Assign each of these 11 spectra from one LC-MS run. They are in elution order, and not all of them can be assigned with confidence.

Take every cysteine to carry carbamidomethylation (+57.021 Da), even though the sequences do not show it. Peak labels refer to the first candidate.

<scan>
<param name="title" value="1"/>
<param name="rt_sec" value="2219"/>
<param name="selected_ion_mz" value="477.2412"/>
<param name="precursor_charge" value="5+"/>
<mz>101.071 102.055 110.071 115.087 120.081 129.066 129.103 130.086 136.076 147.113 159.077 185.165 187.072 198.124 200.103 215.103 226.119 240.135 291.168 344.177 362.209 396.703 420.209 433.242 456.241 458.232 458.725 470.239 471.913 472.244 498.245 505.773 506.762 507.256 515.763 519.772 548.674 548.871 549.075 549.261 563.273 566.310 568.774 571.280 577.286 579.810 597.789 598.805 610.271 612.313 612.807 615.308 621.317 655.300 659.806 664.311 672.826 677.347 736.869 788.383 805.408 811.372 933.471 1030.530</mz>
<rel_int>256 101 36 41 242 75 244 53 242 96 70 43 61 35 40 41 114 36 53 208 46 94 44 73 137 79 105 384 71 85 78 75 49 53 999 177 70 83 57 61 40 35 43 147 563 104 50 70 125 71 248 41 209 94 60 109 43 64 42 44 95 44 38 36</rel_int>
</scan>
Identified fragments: 147.113 [y1 +K], 291.168 [y3 +GS], 420.209 [y4 +E], 677.347 [y6 +KE], 805.408 [y7 +Q], 933.471 [y8 +Q], 1030.530 [y9 +P], 515.763 [y9^2+], 344.177 [y9^3+], 615.308 [y11^2+ +AQ], 672.826 [y12^2+ +D], 396.703 [b6^2+], 470.239 [b7^2+ +F], 519.772 [b8^2+ +V], 577.286 [b9^2+ +D], 612.807 [b10^2+ +A], 129.103 [y1-H2O], 130.086 [y1-NH3], 788.383 [y7-NH3], 458.232 [y8-H2O^2+], 458.725 [y8-NH3^2+], 506.762 [y9-H2O^2+], 507.256 [y9-NH3^2+], 571.280 [y10-NH3^2+], 664.311 [y12-NH3^2+], 240.135 [b2-NH3], 120.081 [b2-H2O^2+], 612.313 [b5-NH3], 568.774 [b9-NH3^2+], 159.077 [int(DA-CO)], 187.072 [int(DA)], 198.124 [int(QP-CO)], 200.103 [int(AQ)], 215.103 [int(VD)], 226.119 [int(QP)], 101.071 [immonium Q], 102.055 [immonium E], 136.076 [immonium Y]
Candidates:
* KQRESYFVDAQPQQKEEGSK	confident, 99%
Modifications: none
Mass error: +3.5 ppm

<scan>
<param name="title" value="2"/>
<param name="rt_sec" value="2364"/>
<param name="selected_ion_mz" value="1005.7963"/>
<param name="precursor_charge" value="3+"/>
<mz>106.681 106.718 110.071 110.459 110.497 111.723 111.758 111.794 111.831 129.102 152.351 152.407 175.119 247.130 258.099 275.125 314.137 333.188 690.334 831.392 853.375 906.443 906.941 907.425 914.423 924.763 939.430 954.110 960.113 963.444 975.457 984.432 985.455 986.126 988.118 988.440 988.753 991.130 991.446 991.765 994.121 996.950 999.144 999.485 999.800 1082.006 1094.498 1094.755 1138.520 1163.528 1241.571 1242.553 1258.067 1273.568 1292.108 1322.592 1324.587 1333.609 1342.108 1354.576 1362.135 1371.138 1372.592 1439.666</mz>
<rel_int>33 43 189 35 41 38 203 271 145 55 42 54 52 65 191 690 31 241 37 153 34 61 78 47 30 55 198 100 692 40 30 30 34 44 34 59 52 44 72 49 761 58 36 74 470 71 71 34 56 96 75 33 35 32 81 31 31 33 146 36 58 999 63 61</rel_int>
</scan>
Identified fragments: 175.119 [y1 +R], 333.188 [y3 +TG], 853.375 [y9], 831.392 [y16^2+], 939.430 [y18^2+ +TD], 996.950 [y19^2+ +D], 1163.528 [y22^2+ +YGI], 1241.571 [y24^2+ +GV], 1292.108 [y25^2+ +T], 1371.138 [y27^2+ +GT], 914.423 [y27^3+], 1439.666 [y28^2+ +H], 960.113 [y28^3+], 275.125 [b2 +HH], 690.334 [b7], 1138.520 [b11], 1082.006 [b20^2+], 1342.108 [b26^2+], 1094.498 [y12-H2O], 988.440 [y19-NH3^2+], 1362.135 [y27-H2O^2+], 314.137 [b3-H2O], 247.130 [a2], 999.800 [precursor-H2O^3+], 110.071 [immonium H]
Candidates:
* HHGTTGVYGIDTDRQQHGTTGGYAGDTGR	fairly confident, 90%
Modifications: none
Mass error: +1.8 ppm

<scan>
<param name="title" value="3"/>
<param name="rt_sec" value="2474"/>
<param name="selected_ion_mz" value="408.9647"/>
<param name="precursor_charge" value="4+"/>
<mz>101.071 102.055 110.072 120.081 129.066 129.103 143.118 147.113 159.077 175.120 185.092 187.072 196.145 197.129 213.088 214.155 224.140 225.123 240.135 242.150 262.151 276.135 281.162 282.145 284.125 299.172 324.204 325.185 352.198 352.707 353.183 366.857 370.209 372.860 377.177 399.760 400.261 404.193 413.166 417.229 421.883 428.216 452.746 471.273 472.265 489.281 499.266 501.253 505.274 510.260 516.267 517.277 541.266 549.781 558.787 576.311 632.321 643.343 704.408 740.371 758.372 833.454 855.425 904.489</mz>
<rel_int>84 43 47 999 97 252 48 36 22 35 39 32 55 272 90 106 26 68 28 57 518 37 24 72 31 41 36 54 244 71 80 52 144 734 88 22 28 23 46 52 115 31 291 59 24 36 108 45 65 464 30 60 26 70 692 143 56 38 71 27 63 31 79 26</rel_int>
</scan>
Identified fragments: 175.120 [y1 +R], 262.151 [y2 +S], 377.177 [y3 +D], 505.274 [y4 +K], 576.311 [y5 +A], 704.408 [y6 +K], 352.707 [y6^2+], 833.454 [y7 +E], 417.229 [y7^2+], 904.489 [y8 +A], 452.746 [y8^2+], 510.260 [y9^2+ +D], 558.787 [y10^2+ +P], 372.860 [y10^3+], 632.321 [y11^2+ +F], 421.883 [y11^3+], 242.150 [b2 +QI], 299.172 [b3 +G], 370.209 [b4 +A], 517.277 [b5 +F], 501.253 [y9-H2O^2+], 549.781 [y10-H2O^2+], 224.140 [b2-H2O], 225.123 [b2-NH3], 281.162 [b3-H2O], 282.145 [b3-NH3], 352.198 [b4-H2O], 353.183 [b4-NH3], 499.266 [b5-H2O], 101.071 [a1], 214.155 [a2], 489.281 [a5], 129.066 [int(GA)], 159.077 [int(DA-CO)], 185.092 [int(PD-CO)], 187.072 [int(DA)], 213.088 [int(PD)], 276.135 [int(GAF)], 284.125 [int(PDA)], 413.166 [int(PDAE)], 541.266 [int(PDAEK)], 102.055 [immonium E], 120.081 [immonium F]
Candidates:
* QIGAFPDAEKAKDSR	confident, 99%
Modifications: none
Mass error: +1.8 ppm

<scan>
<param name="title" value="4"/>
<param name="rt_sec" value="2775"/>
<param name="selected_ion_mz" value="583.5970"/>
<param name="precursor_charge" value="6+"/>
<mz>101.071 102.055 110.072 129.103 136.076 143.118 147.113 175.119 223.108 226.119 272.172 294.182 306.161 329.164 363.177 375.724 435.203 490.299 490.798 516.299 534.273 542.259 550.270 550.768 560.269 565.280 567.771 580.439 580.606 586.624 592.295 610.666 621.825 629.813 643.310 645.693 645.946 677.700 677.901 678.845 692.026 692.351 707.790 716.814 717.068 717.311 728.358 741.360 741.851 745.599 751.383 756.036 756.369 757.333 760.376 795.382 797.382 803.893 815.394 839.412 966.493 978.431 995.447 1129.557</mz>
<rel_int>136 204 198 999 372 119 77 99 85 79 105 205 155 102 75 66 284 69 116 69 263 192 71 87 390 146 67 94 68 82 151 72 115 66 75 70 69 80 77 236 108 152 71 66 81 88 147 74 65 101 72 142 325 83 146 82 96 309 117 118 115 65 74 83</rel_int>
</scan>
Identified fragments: 175.119 [y1 +R], 306.161 [y2 +M], 435.203 [y3 +E], 534.273 [y4 +V], 978.431 [y8], 629.813 [y11-H2O^2+], 592.295 [b11-NH3^2+], 102.055 [immonium E], 110.072 [immonium H]
Candidates:
* IKETVVGKDDDDDDDHGDGHGGLKDDDVVEMR	tentative, 60%

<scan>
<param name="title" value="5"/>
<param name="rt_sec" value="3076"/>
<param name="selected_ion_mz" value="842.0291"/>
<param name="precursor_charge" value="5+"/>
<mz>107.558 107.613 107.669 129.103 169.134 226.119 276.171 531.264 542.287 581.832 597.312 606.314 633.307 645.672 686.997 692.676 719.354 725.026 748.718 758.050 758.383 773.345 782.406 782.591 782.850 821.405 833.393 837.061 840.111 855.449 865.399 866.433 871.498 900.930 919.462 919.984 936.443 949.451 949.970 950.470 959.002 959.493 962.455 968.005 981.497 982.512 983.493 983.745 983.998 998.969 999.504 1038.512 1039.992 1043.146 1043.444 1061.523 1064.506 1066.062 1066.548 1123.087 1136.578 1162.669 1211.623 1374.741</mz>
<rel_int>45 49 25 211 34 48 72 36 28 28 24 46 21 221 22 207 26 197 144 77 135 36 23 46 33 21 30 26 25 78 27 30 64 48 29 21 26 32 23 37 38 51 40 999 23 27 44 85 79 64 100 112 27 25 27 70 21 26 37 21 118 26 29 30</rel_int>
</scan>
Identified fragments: 871.498 [y8], 1162.669 [y10 +YK], 581.832 [y10^2+], 1374.741 [y12 +PD], 855.449 [y15^2+ +FTS], 968.005 [y17^2+ +PQ], 645.672 [y17^3+], 1066.062 [y19^2+ +PV], 1123.087 [y20^2+ +N], 276.171 [b2 +KF], 982.512 [b8], 542.287 [b9^2+ +T], 1211.623 [b10 +Q], 606.314 [b10^2+], 981.497 [b17^2+], 1038.512 [b18^2+ +N], 692.676 [b18^3+], 725.026 [b19^3+ +P], 1136.578 [b20^2+ +V], 758.050 [b20^3+], 129.103 [y1-H2O], 959.002 [y17-H2O^2+], 959.493 [y17-NH3^2+], 1066.548 [b9-NH3], 597.312 [b10-H2O^2+], 226.119 [int(PQ)], 758.383 [b20^3+ isotope]
Candidates:
* KFPPQQQQTQPGKEHAMNPVPQFTSPDYKPSNKLQGK	fairly confident, 90%
Modifications: none
Mass error: -0.6 ppm

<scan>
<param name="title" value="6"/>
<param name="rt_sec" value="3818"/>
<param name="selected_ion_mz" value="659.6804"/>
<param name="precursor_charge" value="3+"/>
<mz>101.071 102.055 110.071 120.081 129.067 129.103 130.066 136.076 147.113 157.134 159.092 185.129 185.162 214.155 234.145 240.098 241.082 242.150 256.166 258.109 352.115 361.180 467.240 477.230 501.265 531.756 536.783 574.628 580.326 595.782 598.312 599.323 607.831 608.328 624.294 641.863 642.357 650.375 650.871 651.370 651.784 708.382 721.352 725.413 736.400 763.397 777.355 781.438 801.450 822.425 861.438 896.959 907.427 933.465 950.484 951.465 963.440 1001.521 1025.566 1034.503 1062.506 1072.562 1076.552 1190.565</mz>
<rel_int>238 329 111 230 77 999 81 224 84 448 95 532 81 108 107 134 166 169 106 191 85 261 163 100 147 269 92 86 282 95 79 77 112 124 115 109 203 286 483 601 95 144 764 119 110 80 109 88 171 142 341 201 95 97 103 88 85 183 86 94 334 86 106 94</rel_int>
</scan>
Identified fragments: 147.113 [y1 +K], 234.145 [y2 +S], 477.230 [y5 +GGE], 624.294 [y6 +F], 721.352 [y7 +P], 361.180 [y7^2+], 907.427 [y8 +W], 861.438 [y15^2+], 574.628 [y15^3+], 896.959 [y16^2+ +A], 185.129 [b2 +AL], 256.166 [b3 +A], 129.103 [y1-H2O], 157.134 [a2], 102.055 [immonium E], 120.081 [immonium F], 159.092 [immonium W]
Candidates:
* ALAPTKKSSWWPFGGESK	fairly confident, 90%
Modifications: none
Mass error: +1.9 ppm

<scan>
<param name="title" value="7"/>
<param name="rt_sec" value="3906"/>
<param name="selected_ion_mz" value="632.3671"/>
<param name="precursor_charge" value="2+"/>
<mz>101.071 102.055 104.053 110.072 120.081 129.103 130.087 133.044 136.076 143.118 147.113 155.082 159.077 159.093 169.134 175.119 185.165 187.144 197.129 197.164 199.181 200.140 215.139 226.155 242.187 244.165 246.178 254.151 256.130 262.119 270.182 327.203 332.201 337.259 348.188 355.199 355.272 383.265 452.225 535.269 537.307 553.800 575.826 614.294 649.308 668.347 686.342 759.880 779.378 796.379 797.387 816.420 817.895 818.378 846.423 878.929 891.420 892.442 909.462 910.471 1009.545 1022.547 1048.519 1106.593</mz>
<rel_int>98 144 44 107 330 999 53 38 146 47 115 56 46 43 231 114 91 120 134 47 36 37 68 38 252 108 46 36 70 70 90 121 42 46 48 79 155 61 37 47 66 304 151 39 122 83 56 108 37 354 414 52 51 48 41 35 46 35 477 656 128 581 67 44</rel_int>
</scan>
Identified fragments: 175.119 [y1 +R], 535.269 [y4 +SLC], 649.308 [y5 +N], 796.379 [y6 +F], 909.462 [y7 +L], 1022.547 [y8 +I], 575.826 [y9^2+ +K], 242.187 [b2 +LK], 355.272 [b3 +I], 892.442 [y7-NH3], 337.259 [b3-H2O], 120.081 [immonium F], 133.044 [immonium C(cam)]
Candidates:
* LKILFNSLCR	confident, 99%
Modifications: only the fixed ones
Mass error: +2.2 ppm

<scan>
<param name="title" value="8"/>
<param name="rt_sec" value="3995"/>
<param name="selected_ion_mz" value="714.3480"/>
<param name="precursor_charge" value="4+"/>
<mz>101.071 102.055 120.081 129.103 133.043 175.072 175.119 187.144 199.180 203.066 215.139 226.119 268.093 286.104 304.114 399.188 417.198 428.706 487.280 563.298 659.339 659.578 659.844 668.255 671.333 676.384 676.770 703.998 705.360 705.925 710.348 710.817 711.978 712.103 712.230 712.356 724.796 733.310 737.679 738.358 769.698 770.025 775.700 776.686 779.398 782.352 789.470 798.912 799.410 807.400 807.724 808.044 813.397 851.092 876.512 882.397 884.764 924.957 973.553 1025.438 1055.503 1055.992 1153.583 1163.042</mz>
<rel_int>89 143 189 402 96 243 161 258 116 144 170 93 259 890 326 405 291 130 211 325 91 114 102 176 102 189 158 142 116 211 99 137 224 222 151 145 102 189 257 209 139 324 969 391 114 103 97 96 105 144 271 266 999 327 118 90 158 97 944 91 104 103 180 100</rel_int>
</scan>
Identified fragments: 175.119 [y1 +R], 563.298 [y5], 676.384 [y6 +I], 789.470 [y7 +L], 876.512 [y8 +S], 973.553 [y9 +P], 487.280 [y9^2+], 798.912 [y14^2+], 924.957 [y16^2+ +HD], 1055.503 [y18^2+ +TC], 703.998 [y18^3+], 737.679 [y19^3+ +T], 1163.042 [y20^2+ +N], 775.700 [y20^3+], 813.397 [y21^3+ +I], 851.092 [y22^3+ +L], 884.764 [y23^3+ +T], 203.066 [b2 +DS], 304.114 [b3 +T], 417.198 [b4 +L], 286.104 [b3-H2O], 399.188 [b4-H2O], 175.072 [a2], 187.144 [int(TL-CO)], 215.139 [int(TL)], 102.055 [immonium E], 133.043 [immonium C(cam)], 799.410 [y14^2+ isotope]
Candidates:
* DSTLINTTCHDHDENKPSLIGSMLR	fairly confident, 90%
Modifications: only the fixed ones
Mass error: +8.5 ppm

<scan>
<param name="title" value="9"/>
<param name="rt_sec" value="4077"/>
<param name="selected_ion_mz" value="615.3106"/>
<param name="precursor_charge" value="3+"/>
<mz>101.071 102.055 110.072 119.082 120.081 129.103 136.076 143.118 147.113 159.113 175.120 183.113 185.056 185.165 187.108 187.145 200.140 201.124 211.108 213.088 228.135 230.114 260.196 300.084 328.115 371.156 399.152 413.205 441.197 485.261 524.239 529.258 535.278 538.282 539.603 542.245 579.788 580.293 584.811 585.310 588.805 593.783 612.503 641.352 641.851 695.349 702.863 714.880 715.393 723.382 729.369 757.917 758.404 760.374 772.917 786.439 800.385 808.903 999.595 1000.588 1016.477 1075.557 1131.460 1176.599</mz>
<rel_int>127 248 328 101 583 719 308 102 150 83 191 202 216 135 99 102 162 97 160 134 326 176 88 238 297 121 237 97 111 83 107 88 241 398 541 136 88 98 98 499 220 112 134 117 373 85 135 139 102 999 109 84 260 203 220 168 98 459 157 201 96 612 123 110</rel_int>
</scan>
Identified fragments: 175.120 [y1 +R], 1075.557 [y9], 538.282 [y9^2+], 1176.599 [y10 +T], 588.805 [y10^2+], 702.863 [y12^2+ +DL], 760.374 [y13^2+ +D], 808.903 [y14^2+ +P], 539.603 [y14^3+], 228.135 [b2 +IN], 580.293 [y10-NH3^2+], 800.385 [y14-NH3^2+], 211.108 [b2-NH3], 200.140 [a2], 328.115 [int(PDD)], 441.197 [int(PDDL)], 542.245 [int(PDDLT)], 102.055 [immonium E], 120.081 [immonium F]
Candidates:
* INPDDLTPDEVNKFAR	fairly confident, 90%
Modifications: none
Mass error: -0.7 ppm

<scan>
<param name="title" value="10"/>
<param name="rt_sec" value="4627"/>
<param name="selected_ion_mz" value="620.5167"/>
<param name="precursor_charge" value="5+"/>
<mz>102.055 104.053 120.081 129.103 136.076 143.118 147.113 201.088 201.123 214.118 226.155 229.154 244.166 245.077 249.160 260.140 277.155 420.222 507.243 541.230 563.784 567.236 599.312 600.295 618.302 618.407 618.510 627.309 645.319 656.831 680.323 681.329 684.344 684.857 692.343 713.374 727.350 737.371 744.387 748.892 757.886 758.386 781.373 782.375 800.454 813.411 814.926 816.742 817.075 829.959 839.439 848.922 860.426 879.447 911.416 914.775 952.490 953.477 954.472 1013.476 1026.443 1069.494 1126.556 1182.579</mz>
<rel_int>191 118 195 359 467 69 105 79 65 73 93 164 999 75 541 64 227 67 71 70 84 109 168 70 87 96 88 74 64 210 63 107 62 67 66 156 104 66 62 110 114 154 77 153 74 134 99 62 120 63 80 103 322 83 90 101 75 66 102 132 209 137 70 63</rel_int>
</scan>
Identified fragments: 147.113 [y1 +K], 244.166 [y2 +P], 599.312 [y11^2+], 656.831 [y12^2+ +D], 713.374 [y13^2+ +I], 748.892 [y14^2+ +A], 813.411 [y15^2+ +E], 848.922 [y16^2+ +A], 277.155 [b2 +LY], 645.319 [b11^2+], 737.371 [b13^2+ +LA], 129.103 [y1-H2O], 226.155 [y2-H2O], 249.160 [a2], 102.055 [immonium E], 104.053 [immonium M], 136.076 [immonium Y]
Candidates:
* LYMEARPLEEGLAEAIDDGKIGPRDDPK	fairly confident, 90%
Modifications: none
Mass error: +2.6 ppm

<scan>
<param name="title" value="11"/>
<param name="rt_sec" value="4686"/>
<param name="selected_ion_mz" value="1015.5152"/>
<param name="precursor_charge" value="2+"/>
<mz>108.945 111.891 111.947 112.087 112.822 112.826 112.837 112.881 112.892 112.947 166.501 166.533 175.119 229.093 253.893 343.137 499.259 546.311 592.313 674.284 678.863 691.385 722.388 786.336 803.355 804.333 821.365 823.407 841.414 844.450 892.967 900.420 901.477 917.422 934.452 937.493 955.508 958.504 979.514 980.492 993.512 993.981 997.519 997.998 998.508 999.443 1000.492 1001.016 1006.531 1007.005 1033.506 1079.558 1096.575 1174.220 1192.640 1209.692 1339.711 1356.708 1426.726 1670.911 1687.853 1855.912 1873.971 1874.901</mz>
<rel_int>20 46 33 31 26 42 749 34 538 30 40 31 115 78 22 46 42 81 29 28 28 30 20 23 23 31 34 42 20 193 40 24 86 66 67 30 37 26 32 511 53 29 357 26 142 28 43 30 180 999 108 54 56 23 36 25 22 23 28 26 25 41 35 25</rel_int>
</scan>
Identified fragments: 175.119 [y1 +R], 546.311 [y4 +SQR], 997.519 [y8], 499.259 [y8^2+], 1096.575 [y9 +V], 1209.692 [y10 +L], 678.863 [y11^2+ +F], 722.388 [y12^2+ +S], 844.450 [y14^2+ +PF], 901.477 [y15^2+ +N], 958.504 [y16^2+ +N], 229.093 [b2 +NN], 343.137 [b3 +N], 674.284 [b6 +PFS], 821.365 [b7 +F], 934.452 [b8 +L], 1033.506 [b9 +V], 1855.912 [b16], 979.514 [y8-H2O], 980.492 [y8-NH3], 1079.558 [y9-NH3], 1192.640 [y10-NH3], 1339.711 [y11-NH3], 1426.726 [y12-NH3], 892.967 [y15-NH3^2+], 803.355 [b7-H2O], 804.333 [b7-NH3], 917.422 [b8-NH3], 1007.005 [precursor-NH3^2+], 592.313 [int(PFSFL)], 691.385 [int(PFSFLV)], 112.087 [immonium R-NH3]
Candidates:
* NNNPFSFLVPPQESQRR	confident, 99%
Modifications: none
Mass error: +1.4 ppm

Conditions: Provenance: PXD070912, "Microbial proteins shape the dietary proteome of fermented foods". Bead-beating lysis in 5% SDS, S-Trap digestion with trypsin, 1 µg peptides on 75 cm PepMap C18 nanoLC, 140 min gradient, Orbitrap Exploris 480 DDA top-15. Sample conditions: material: tempeh; extract: SDS lysate, S-Trap tryptic peptides. The protein sample was treated with trypsin for digestion. Fragmentation was carried out by HCD, with Orbitrap Exploris 480 as the instrument.